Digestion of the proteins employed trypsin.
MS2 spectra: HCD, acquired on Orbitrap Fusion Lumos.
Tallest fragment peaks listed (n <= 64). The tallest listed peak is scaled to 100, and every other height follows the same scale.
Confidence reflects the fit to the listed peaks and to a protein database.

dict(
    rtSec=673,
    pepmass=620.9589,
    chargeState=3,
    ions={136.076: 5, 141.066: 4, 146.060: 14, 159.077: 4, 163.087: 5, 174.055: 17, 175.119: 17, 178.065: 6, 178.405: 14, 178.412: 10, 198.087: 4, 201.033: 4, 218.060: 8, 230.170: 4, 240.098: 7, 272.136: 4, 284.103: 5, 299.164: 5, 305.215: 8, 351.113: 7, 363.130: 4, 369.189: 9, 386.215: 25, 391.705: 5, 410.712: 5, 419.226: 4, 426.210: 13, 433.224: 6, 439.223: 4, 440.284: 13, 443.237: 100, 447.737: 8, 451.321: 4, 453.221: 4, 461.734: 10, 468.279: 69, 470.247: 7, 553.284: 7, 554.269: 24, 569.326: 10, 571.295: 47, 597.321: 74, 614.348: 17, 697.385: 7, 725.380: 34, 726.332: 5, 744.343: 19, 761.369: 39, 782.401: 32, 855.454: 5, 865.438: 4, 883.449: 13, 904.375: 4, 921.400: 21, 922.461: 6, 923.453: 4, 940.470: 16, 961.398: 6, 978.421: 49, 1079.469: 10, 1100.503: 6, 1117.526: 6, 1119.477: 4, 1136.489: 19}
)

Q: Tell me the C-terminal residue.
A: Arginine [R].

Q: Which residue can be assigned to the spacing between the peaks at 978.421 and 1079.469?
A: The interval measures 101.048 and matches threonine (T), residue mass 101.048.

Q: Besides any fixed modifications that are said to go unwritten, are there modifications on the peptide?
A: Yes, the peptide is modified: a TMTpro tag on the N-terminus, carbamidomethylation on C7 and oxidation to kynurenine on W8.

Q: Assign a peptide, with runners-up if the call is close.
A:
1. (tmtpro)-YEQGTGC(cam)W(kyn)QGPNR, 0.90

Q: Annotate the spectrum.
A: Imm-Y at 136.076 | internal GT-18 at 141.066 | internal GT at 159.077 | y1 at 175.119 | internal GC(cam) at 218.060 | y2-17 at 272.136 | whole tag at 305.215 | internal C(cam)W(kyn) at 351.113 | y3-17 at 369.189 | y3 at 386.215 | y4-17 at 426.210 | a1 at 440.284 | y4 at 443.237 | b1 at 468.279 | y5-17 at 554.269 | a2 at 569.326 | y5 at 571.295 | b2 at 597.321 | a3 at 697.385 | b3 at 725.380 | y6-17 at 744.343 | y6 at 761.369 | b4 at 782.401 | a5 at 855.454 | b5-18 at 865.438 | b5 at 883.449 | y7-17 at 904.375 | y7 at 921.400 | b6-18 at 922.461 | b6 at 940.470 | y8-17 at 961.398 | y8 at 978.421 | y9 at 1079.469 | b7 at 1100.503 | y10 at 1136.489